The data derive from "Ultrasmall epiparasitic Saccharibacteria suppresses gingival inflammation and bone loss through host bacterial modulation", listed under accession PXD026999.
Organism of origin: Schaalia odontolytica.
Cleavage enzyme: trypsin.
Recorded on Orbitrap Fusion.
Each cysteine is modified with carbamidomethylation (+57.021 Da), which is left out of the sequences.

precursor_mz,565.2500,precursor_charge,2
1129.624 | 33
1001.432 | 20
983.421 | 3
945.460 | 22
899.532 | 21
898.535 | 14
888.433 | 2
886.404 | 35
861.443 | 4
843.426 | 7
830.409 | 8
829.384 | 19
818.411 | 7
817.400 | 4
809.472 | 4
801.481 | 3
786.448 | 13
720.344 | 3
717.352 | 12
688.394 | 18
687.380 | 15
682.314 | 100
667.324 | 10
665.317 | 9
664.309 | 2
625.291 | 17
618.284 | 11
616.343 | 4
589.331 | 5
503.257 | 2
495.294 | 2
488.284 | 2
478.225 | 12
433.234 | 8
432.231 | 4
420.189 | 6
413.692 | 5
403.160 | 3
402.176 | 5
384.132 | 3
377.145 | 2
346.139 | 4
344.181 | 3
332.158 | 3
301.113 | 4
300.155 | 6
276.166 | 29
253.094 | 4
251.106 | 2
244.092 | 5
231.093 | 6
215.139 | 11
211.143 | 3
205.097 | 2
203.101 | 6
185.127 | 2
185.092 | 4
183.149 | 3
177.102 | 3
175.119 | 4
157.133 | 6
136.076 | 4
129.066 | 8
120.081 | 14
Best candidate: GADGFGFSDTR (very strong, 99%)
Molecular formula: C48H68N14O18
Monoisotopic mass: 1128.4836 Da
Bonds covered: 8 of 10
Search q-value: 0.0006
Precursor neutral mass: 1128.485 Da
Peak assignments: y1 = 175.119; y2 = 276.166; y4 = 478.225; y5 = 625.291; y6 = 682.314; y7 = 829.384; y8 = 886.404; y9 = 1001.432; b2 = 129.066; b3 = 244.092; b4 = 301.113; y6-H2O = 664.309; y9-H2O = 983.421; int. GF-CO = 177.102; int. GF = 205.097; int. DGFG = 377.145; imm(F) = 120.081